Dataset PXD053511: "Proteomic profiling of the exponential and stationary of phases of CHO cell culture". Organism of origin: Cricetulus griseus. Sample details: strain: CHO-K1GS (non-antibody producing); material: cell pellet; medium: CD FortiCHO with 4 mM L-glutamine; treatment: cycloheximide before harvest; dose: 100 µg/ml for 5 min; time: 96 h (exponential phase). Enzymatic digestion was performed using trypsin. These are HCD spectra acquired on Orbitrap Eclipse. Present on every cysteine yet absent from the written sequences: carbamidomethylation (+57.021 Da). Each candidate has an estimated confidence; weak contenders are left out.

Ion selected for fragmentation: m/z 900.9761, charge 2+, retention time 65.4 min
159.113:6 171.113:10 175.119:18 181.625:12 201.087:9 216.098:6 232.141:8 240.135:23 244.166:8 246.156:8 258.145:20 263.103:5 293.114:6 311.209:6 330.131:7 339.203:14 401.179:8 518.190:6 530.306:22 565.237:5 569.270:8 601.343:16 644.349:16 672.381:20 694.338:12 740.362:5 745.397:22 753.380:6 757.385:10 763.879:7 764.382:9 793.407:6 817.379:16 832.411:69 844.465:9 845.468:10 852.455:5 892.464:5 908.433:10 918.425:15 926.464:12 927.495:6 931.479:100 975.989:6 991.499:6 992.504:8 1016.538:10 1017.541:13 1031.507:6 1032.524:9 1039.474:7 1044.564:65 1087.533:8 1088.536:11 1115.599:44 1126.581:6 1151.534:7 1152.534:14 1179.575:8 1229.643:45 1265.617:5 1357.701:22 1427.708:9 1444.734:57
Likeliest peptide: VASVSQNAIVCAAGNIAR [confident]
Modified residues: only the fixed ones
Formula: C74H129N25O25S
Theoretical neutral mass: 1799.9312 Da
Error: +3.6 ppm
Matched intensity: 62%
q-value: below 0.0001
Measured neutral mass: 1799.938 Da
Residues the ladder does not order: V1-A2, G14-I16
Ion assignments: 171.113 (b2); 175.119 (y1); 216.098 (int SQ); 240.135 (b3-H2O); 246.156 (y2); 258.145 (b3); 339.203 (b4-H2O); 401.179 (int SQNA); 530.306 (y5); 601.343 (y6); 672.381 (y7); 740.362 (b8-NH3); 757.385 (b8); 832.411 (y8); 852.455 (b9-H2O); 892.464 (prec-NH3^2); 931.479 (y9); 1044.564 (y10); 1115.599 (y11); 1229.643 (y12); 1357.701 (y13); 1427.708 (y14-NH3); 1444.734 (y14)